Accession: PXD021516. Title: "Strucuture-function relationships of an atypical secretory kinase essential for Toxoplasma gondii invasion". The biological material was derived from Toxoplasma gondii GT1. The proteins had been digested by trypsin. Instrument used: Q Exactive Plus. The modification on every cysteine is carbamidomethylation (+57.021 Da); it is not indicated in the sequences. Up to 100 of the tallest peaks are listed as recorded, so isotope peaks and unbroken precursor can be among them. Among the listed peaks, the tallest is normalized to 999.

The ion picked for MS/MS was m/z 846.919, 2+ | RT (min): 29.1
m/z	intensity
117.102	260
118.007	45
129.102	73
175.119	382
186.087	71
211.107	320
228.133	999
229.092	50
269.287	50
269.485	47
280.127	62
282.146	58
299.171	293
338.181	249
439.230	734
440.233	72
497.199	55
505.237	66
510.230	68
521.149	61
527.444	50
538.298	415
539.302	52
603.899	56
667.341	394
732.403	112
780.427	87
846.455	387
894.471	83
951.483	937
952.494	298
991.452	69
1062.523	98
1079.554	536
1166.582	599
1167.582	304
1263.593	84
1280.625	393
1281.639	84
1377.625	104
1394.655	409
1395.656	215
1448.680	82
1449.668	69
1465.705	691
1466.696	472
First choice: VQANNSQGNLEVTYR
Estimated probability: 0.99
Matched intensity: 87%; Backbone bonds with an ion: 13 of 14; Source protein: Transmembrane protein (TGGT1_217530, S7WHL7); Residues: 340-354; Protein's organism: Toxoplasma gondii; Stretches of unproven order: V1-Q2
Peak annotations: b2 = 228.133 | y8 = 951.483 | y3 = 439.230 | y13 = 1465.705 | y10 = 1166.582 | y9 = 1079.554 | y13+i = 1466.696 | y4 = 538.298 | y12 = 1394.655 | y5 = 667.341 | y11 = 1280.625 | y1 = 175.119 | b2-NH3 = 211.107 | y10+i = 1167.582 | y8+i = 952.494 | b3 = 299.171 | y2 = 338.181 | y12+i = 1395.656 | y12-NH3 = 1377.625 | y9-NH3 = 1062.523 | y6 = 780.427 | y11-NH3 = 1263.593 | y11+i = 1281.639 | y7 = 894.471 | y13-NH3 = 1448.680 | y3+i = 440.233 | int(AN) = 186.087 | b5-NH3 = 510.230 | b3-NH3 = 282.146 | y4+i = 539.302 | int(NN) = 229.092